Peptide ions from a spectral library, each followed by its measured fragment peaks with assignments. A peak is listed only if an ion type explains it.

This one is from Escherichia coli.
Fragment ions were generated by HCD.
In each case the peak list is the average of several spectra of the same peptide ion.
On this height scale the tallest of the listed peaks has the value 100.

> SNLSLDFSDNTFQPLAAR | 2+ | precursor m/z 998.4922
1) 175.120|23 [y1]
2) 183.150|9 [PL-CO internal]
3) 202.083|69 [b2]
4) 211.145|10 [PL internal]
5) 226.120|9 [QP internal]
6) 228.135|8 [NL internal]
7) 246.158|22 [y2]
8) 315.168|25 [b3]
9) 317.194|18 [y3]
10) 384.188|25 [b4-H2O]
11) 385.177|9 [b4-NH3]
12) 402.200|14 [b4]
13) 497.274|9 [b5-H2O]
14) 527.333|100 [y5]
15) 638.359|10 [y6-NH3]
16) 655.392|25 [y6]
17) 802.463|19 [y7]
18) 903.509|15 [y8]
19) 1017.552|31 [y9]
20) 1132.580|27 [y10]
21) 1219.611|67 [y11]
22) 1366.682|47 [y12]
23) 1464.693|9 [y13-NH3]
24) 1481.710|64 [y13]
25) 1594.796|22 [y14]
26) 1681.829|23 [y15]
Certainty: 99%